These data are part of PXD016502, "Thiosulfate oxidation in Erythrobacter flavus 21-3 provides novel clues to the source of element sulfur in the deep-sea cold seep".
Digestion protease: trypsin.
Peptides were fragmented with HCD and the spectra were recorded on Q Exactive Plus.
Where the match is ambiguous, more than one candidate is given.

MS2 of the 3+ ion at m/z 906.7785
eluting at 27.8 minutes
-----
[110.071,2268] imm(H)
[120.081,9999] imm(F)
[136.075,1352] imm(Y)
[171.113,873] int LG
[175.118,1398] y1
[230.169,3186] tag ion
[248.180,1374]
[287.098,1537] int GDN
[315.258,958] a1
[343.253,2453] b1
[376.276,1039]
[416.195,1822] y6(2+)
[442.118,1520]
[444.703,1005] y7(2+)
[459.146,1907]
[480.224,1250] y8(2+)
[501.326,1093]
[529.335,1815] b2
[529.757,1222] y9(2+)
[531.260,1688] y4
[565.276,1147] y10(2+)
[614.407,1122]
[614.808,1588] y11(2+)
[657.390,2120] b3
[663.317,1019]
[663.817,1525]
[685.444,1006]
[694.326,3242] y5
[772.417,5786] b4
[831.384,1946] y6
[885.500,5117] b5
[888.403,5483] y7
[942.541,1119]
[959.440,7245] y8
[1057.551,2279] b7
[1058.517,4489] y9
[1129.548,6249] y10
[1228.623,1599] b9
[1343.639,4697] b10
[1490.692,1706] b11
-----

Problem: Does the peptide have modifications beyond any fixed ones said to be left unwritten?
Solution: Yes. To be listed: a TMT 6/10/11-plex tag on the N-terminus.

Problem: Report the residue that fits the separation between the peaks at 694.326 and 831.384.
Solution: Measured gap 137.058 versus residue mass 137.059: a match to histidine (H).

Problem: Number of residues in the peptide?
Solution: A total of 22 residues.

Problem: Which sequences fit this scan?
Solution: (+229.16)-IWQDLGDNGDFVAVAGHYNQNR
Estimated confidence: confident

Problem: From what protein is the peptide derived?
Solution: TonB-dependent receptor (D0Y83_15580, A0A5P6NEP1), residues 248 to 269.